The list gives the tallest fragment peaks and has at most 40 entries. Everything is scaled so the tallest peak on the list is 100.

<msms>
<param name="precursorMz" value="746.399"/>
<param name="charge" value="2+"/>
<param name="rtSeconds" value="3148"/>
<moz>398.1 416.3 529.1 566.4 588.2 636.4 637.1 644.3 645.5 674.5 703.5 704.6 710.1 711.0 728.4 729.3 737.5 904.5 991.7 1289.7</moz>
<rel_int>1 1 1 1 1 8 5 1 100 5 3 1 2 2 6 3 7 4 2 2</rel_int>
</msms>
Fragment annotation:
566.4: y6
588.2: b6
636.4: y14-H2O++
645.5: y14++
711.0: y15++
737.5: precursor-H2O++
904.5: y10
1289.7: y14
Putative peptide: AMPSNSPVAALAATGK[Label:13C(6)]
Confidence: 0.90
Alternative assignments: none
Molecular formula: C57[13C]6H108N18O21S
Calculated monoisotopic mass: 1490.7858 Da
Explained intensity: 80%
Bond coverage: 4 of 15
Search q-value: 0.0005
Protein: Vesicle-associated membrane protein-associated protein B (Vapb, Q9QY76)
Protein's organism: Mus musculus
Residues the ladder does not order: P3-S6, P7-A10, L11-K16

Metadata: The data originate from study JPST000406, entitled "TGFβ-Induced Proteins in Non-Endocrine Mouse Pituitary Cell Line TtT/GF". The sample originates from Mus musculus. Sample details: strain: TtT/GF; material: cultured cells; silac mix: vehicle (light) and TGFβ (heavy); fraction: fraction 22. Protease for the digest: trypsin. The mass spectrometer was LTQ Orbitrap. Fragment m/z values are accurate only to about 0.5.